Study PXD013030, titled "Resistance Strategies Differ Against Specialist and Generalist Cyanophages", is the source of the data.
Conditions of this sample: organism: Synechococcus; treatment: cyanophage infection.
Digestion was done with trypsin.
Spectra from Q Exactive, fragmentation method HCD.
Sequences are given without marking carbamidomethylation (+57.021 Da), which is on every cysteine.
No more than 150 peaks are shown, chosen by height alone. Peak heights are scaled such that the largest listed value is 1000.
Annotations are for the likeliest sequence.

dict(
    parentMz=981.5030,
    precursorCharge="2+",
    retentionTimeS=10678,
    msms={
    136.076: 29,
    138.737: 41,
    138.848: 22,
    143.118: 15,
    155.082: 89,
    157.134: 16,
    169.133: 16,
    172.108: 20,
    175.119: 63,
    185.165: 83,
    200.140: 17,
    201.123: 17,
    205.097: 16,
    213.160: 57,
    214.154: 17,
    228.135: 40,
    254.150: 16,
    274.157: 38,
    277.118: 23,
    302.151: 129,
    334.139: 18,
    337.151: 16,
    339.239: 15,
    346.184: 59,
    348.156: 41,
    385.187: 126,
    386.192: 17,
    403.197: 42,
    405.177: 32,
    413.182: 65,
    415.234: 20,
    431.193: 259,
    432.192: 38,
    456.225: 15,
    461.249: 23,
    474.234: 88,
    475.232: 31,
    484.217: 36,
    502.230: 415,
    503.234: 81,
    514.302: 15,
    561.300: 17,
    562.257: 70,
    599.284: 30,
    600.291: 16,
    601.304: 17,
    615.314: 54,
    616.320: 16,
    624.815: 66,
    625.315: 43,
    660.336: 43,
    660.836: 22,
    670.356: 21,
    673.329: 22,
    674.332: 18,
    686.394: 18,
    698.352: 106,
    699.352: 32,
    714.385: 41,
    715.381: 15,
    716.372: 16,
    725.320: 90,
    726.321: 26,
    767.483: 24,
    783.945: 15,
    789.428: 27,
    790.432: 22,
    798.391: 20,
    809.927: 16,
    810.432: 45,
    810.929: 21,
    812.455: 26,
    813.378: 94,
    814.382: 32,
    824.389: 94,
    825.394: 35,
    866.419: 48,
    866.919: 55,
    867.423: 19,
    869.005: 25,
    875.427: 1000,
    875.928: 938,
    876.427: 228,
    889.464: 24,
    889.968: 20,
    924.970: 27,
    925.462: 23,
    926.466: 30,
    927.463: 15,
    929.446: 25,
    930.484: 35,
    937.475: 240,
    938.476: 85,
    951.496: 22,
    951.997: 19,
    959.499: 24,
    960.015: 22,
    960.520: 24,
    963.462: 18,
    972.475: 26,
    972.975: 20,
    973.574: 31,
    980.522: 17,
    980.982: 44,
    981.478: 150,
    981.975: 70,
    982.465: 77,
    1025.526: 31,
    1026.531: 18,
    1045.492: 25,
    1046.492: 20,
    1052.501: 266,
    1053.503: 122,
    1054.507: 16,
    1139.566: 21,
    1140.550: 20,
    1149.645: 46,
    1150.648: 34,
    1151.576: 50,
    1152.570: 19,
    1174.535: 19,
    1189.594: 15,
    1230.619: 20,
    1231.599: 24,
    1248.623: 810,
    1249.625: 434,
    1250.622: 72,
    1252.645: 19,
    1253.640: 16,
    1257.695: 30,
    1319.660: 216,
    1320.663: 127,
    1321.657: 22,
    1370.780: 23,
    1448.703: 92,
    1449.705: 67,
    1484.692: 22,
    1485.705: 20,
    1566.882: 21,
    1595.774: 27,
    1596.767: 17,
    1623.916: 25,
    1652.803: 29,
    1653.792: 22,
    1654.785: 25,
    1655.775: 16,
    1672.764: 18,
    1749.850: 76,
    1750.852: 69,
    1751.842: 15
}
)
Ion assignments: y1 +R (175.119); y3 +GN (346.184); y5 +SE (562.257); y6 +Y (725.320); y7 +V (824.389); y8 +L (937.475); y9 +N[Deamidated] (1052.501); y10 +V (1151.576); y11 +P (1248.623); y11^2 (624.815); y12 +A (1319.660); y12^2 (660.336); y13 +E (1448.703); y14 +F (1595.774); y14^2 (798.391); y15 +G (1652.803); y16 +P (1749.850); y16^2 (875.427); y17^2 +V (924.970); b2 +LV (213.160); b5 +PGF (514.302); b7 +EA (714.385); b10 +PVN[Deamidated] (1025.526); y11-18 (1230.619); y11-17 (1231.599); y16-18^2 (866.419); a2 (185.165); int. PG (155.082); int. GF (205.097); int. VPG (254.150); int. FE (277.118); int. PGF (302.151); int. GFE (334.139); int. FEA (348.156); int. GFEA (405.177); int. PGFE (431.193); int. PGFEA (502.230); int. PGFEAP (599.284); immonium Y (136.076); int. PGFE 13C (432.192); int. PGFEA 13C (503.234); int. PGFEAP 13C (600.291); y11^2 13C (625.315); y12^2 13C (660.836); y6 13C (726.321); y7 13C (825.394); y16-18^2 13C (866.919); y16-18^2 13C2 (867.423); y16^2 13C (875.928); y16^2 13C2 (876.427); y8 13C (938.476); b10 13C (1026.531); y9 13C (1053.503); y9 13C2 (1054.507); y10 13C (1152.570); y11 13C (1249.625); y11 13C2 (1250.622); y12 13C (1320.663); y12 13C2 (1321.657); y13 13C (1449.705); y14 13C (1596.767); y15 13C (1653.792); y15 13C2 (1654.785); y15 13C3 (1655.775); y16 13C (1750.852); y16 13C2 (1751.842)
Assignment: LVPGFEAPVN[Deamidated]LVYSEGNR
Probability correct: 0.99
Elemental formula: C89H136N22O28
Explained intensity: 74%